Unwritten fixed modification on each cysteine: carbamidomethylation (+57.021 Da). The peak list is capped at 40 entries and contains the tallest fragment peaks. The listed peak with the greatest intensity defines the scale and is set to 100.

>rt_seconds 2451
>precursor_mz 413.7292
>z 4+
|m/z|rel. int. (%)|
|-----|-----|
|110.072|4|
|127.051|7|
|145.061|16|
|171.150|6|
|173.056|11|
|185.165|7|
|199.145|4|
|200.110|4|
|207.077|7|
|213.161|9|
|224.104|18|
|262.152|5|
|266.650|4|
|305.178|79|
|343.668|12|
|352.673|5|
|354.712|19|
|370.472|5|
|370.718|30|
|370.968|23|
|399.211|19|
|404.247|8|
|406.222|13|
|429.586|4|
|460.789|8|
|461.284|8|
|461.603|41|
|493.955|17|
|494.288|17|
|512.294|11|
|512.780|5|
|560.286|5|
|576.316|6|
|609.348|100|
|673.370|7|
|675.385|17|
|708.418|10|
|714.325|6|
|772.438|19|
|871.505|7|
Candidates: {"DGPPHQ[Deamidated]VLVVPLHSR": 0.98}
Calculated monoisotopic mass: 1650.8842 Da
Precursor error: +2.1 ppm
Protein's organism: Homo sapiens
Measured neutral mass: 1650.888 Da
Residues the ladder does not order: D1-G2, P4-V7, S14-R15
Peak identities: 262.15 is y2 | 399.21 is y3 | 200.11 is y3(2+) | 512.29 is y4 | 609.35 is y5 | 305.18 is y5(2+) | 708.42 is y6 | 354.71 is y6(2+) | 404.25 is y7(2+) | 460.79 is y8(2+) | 461.60 is y12(3+) | 493.96 is y13(3+) | 370.72 is y13(4+) | 173.06 is b2 | 494.29 is y4-18 | 714.33 is b7-18 | 145.06 is a2 | 171.15 is internal-VV-28 | 185.17 is internal-VL-28 | 199.15 is internal-VV | 213.16 is internal-VL | 560.29 is internal-PPHQ[Deamidated]V | 576.32 is internal-PHQ[Deamidated]VL | 673.37 is internal-PPHQ[Deamidated]VL | 675.39 is internal-PHQ[Deamidated]VLV | 110.07 is immonium H | 370.97 is y13(4+) 13C

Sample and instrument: Species: Homo sapiens. The peptides come from proteins digested with trypsin. Fragmentation used: HCD.